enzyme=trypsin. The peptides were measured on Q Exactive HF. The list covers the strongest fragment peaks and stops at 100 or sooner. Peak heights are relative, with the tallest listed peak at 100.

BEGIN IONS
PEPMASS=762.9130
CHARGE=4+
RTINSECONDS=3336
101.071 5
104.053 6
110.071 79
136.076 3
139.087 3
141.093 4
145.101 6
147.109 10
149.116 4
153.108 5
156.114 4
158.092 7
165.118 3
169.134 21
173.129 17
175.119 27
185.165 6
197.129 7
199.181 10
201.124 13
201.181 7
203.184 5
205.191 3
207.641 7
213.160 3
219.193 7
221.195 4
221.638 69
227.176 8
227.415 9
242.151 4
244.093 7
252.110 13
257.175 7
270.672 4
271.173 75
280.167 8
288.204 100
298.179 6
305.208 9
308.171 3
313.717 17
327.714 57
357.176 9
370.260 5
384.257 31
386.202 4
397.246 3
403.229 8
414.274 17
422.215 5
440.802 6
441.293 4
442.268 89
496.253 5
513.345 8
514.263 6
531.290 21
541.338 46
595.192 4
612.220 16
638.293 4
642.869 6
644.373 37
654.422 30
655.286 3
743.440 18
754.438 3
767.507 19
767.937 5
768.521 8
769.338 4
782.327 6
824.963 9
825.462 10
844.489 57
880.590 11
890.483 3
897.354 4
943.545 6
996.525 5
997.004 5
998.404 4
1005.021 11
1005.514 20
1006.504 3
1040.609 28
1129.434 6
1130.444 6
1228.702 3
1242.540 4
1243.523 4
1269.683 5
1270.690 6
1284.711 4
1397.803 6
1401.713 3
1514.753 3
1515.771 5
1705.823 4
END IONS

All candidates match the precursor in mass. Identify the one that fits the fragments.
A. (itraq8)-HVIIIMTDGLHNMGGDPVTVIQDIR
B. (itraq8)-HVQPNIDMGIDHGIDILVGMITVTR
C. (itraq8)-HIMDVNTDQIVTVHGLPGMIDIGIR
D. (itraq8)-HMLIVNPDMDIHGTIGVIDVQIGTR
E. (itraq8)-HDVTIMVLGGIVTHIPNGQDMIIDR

Option A. b and y ions matched in the spectrum: 28 for A, 5 for B, 4 for C, 4 for D and 5 for E.

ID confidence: 99%
Peaks accounted for: {"175.119": "y1", "288.204": "y2", "403.229": "y3", "531.290": "y4", "644.373": "y5", "743.440": "y6", "844.489": "y7", "943.545": "y8", "1040.609": "y9", "1269.683": "y12", "1514.753": "y14", "442.268": "b1", "221.638": "b1++", "541.338": "b2", "271.173": "b2++", "654.422": "b3", "327.714": "b3++", "767.507": "b4", "384.257": "b4++", "880.590": "b5", "440.802": "b5++", "1284.711": "b9", "642.869": "b9++", "1397.803": "b10", "767.937": "b11++", "824.963": "b12++", "890.483": "b13++", "1005.021": "b16++", "158.092": "y1-NH3", "386.202": "y3-NH3", "514.263": "y4-NH3", "414.274": "a1", "513.345": "a2", "169.134": "int PV-CO", "173.129": "int VT-CO", "185.165": "int VI-CO", "197.129": "int PV", "199.181": "int II-CO", "201.124": "int VT", "213.160": "int VI", "227.176": "int II", "242.151": "int IQ", "244.093": "int QD", "252.110": "int HN", "308.171": "int GLH", "357.176": "int IQD", "397.246": "int PVTV", "422.215": "int GLHN", "101.071": "imm. Q", "104.053": "imm. M", "110.071": "imm. H", "825.462": "b12++ isotope", "1005.514": "b16++ isotope", "1270.690": "y12 isotope"}